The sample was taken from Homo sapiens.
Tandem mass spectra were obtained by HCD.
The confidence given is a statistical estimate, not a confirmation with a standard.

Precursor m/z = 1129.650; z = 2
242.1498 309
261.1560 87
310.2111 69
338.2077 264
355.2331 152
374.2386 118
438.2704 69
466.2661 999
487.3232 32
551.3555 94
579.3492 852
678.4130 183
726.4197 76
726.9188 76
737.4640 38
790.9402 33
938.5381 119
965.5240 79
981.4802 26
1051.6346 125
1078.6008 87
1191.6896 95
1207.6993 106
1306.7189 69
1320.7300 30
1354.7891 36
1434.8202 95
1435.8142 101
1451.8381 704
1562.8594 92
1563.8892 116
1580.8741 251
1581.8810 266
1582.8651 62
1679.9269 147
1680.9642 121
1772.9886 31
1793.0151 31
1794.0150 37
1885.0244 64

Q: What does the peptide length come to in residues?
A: Residues: 20.

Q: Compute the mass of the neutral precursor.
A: 2257.285 Da, found by subtracting 1.00728 from the m/z and multiplying the difference by 2.

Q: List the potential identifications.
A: {"(pyro)-QLLQLVEPFGVISNHLILNK": "high, 99%"}

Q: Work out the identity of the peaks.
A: 466.2661 [b4+]; 579.3492 [b5+]; 1451.8381 [y13+]; 242.1498 [internal LQ]; 1581.8810 [y14+ iso1]; 338.2077 [b3+]; 1580.8741 [y14+]; 678.4130 [b6+]; 355.2331 [internal LLQ]; 1679.9269 [y15+]; 1051.6346 [y9+]; 938.5381 [y8+]; 374.2386 [y3+]; 1207.6993 [y11+]; 1435.8142 [y13-NH3+ iso1]; 1434.8202 [y13-NH3+]; 551.3555 [a5+]; 1562.8594 [y14-H2O+]; 261.1560 [y2+]; 726.9188 [y13++ iso1]; 726.4197 [y13++]; 438.2704 [a4+]; 310.2111 [a3+]; 1885.0244 [b17+]; 737.4640 [y6+]; 1794.0150 [y16+ iso1]; 1354.7891 [y12+]; 790.9402 [y14++]; 487.3232 [y4+]; 1793.0151 [y16+]; 1320.7300 [b12+]

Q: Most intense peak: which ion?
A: m/z 466.2661, ion b4+, the first 4 residues (QLLQ), charge 1+.